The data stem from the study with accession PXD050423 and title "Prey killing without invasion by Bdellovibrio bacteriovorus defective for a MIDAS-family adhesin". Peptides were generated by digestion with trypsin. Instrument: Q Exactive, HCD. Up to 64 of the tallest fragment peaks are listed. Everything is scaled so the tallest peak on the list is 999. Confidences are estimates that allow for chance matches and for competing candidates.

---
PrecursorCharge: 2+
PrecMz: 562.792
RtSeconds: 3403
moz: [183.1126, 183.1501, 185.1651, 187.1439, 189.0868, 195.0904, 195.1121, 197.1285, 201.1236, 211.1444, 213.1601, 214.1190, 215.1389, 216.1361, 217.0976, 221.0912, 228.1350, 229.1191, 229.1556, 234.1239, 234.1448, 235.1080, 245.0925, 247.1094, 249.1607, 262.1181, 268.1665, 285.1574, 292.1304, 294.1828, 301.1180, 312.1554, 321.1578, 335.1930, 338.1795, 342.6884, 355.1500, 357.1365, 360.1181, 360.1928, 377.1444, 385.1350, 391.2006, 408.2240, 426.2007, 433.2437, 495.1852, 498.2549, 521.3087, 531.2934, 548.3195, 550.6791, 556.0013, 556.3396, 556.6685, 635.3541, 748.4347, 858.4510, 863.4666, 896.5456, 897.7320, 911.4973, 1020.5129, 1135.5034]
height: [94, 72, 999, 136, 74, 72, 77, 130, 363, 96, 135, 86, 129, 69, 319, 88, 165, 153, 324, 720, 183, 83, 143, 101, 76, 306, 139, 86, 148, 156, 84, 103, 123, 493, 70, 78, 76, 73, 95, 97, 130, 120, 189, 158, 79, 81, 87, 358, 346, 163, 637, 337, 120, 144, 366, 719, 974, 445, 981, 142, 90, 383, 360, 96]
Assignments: 863.4666 -> y7 | 748.4347 -> y6 | 234.1239 -> a2 | 635.3541 -> y5 | 548.3195 -> y4 | 262.1181 -> b2 | 531.2934 -> y4-NH3 | 245.0925 -> b2-NH3 | 377.1444 -> b3 | 321.1578 -> y2-NH3 | 360.1181 -> b3-NH3 | 338.1795 -> y2
Sequences that fit: {"NFDLSPLYR": "99%"}
PTMs: none | Elemental formula: C52H77N13O15 | Monoisotopic mass: 1123.5662 Da | Matched intensity: 35% | Backbone bonds with an ion: 5 of 8 | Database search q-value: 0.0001 | Observed mass: 1123.569 Da